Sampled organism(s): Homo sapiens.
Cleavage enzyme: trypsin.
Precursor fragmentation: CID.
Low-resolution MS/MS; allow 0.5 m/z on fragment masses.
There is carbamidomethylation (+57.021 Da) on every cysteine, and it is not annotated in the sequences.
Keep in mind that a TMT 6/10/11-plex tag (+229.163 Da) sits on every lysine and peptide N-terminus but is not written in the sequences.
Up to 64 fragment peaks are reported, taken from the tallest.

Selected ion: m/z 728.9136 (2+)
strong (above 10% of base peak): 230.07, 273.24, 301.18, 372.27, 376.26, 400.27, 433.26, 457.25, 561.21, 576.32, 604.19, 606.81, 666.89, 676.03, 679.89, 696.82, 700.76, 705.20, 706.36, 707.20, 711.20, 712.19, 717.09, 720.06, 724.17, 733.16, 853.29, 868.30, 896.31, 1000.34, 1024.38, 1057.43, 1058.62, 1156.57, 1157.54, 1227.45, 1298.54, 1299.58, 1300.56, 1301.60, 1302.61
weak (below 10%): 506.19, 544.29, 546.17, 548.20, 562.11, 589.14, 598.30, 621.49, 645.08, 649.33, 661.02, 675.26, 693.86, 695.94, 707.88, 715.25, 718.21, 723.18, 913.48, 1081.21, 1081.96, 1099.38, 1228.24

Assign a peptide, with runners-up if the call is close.
AVGFEYQGK
Probability: 99%

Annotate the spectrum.
| m/z | ion |
|---|---|
| 376.26 | y1 |
| 433.26 | y2 |
| 561.21 | y3 |
| 724.17 | y4 |
| 853.29 | y5 |
| 1000.34 | y6 |
| 1057.43 | y7 |
| 1156.57 | y8 |
| 301.18 | b1 |
| 400.27 | b2 |
| 457.25 | b3 |
| 604.19 | b4 |
| 733.16 | b5 |
| 896.31 | b6 |
| 1024.38 | b7 |
| 544.29 | y3-NH3 |
| 715.25 | b5-H2O |
| 273.24 | a1 |
| 372.27 | a2 |
| 576.32 | a4 |
| 720.06 | precursor-H2O²⁺ |
| 562.11 | y3 isotope |
| 1058.62 | y7 isotope |
| 1157.54 | y8 isotope |

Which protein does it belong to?
Src substrate cortactin (CTTN, Q14247), residues 136 to 144.